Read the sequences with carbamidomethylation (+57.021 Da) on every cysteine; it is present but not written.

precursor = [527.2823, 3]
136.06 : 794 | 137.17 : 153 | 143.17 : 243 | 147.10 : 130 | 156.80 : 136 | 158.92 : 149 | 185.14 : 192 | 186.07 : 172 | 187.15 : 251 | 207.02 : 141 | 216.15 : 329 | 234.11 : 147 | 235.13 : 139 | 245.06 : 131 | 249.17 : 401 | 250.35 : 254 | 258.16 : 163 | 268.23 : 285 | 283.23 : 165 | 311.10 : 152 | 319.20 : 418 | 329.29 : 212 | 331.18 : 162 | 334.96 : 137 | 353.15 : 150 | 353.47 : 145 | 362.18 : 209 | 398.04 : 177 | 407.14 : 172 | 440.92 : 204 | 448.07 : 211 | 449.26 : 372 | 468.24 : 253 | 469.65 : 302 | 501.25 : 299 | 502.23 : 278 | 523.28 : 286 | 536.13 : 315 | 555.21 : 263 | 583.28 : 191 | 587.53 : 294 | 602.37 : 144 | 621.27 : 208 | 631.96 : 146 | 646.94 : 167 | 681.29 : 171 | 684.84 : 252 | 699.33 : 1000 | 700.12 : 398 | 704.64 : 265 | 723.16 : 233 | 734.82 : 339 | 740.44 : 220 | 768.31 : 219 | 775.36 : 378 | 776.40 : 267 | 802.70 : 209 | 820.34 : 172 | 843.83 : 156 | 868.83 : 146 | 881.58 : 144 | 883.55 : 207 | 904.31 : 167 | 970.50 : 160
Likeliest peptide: [Delta:H(2)C(2)]-LKNDISALYSSGASK
Conf.: 0.75
Competing matches: none in contention
Precursor neutral mass: 1578.825 Da
Interpreted peaks: 699.33 -> y7 | 136.06 -> immonium Y | 249.17 -> b4 2+ | 449.26 -> y5 | 536.13 -> y6 | 268.23 -> b2 | 768.31 -> b7 | 362.18 -> y4 | 883.55 -> y9 | 970.50 -> y10 | 234.11 -> y2 | 881.58 -> b8 | 147.10 -> y1

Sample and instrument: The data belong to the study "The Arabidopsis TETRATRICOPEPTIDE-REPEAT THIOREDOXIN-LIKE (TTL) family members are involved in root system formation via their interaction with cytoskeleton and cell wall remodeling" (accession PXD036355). Sample origin: Arabidopsis thaliana. Conditions of this sample: material: seedlings (2-week-old); extract: anti-GFP immunoprecipitate. The digest was prepared with trypsin. The spectra were recorded on Orbitrap Fusion. Low-resolution MS/MS; allow 0.5 m/z on fragment masses.